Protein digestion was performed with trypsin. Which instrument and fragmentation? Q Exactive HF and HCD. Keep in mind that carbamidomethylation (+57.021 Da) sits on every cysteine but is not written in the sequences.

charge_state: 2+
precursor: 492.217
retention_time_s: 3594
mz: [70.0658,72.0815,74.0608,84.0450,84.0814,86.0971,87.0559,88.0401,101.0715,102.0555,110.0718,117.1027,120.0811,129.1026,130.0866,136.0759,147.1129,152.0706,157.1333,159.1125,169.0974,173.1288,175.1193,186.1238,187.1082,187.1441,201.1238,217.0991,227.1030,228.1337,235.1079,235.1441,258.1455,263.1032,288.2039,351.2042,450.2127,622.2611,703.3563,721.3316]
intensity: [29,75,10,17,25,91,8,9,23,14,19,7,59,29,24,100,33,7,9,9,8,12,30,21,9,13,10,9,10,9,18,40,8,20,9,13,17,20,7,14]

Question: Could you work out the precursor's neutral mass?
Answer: The expression (m/z − 1.00728) × 2 evaluates to 982.419 Da.

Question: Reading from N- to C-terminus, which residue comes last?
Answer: R, arginine.

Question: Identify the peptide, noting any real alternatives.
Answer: FDVGDGMSR, probability 98%

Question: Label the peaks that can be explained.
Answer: imm. V (72.0815), imm. D (88.0401), imm. F (120.0811), y1 (175.1193), y4-NH3 2+ (217.0991), a2 (235.1079), b2 (263.1032), y4 (450.2127), y6 (622.2611), y7 (721.3316)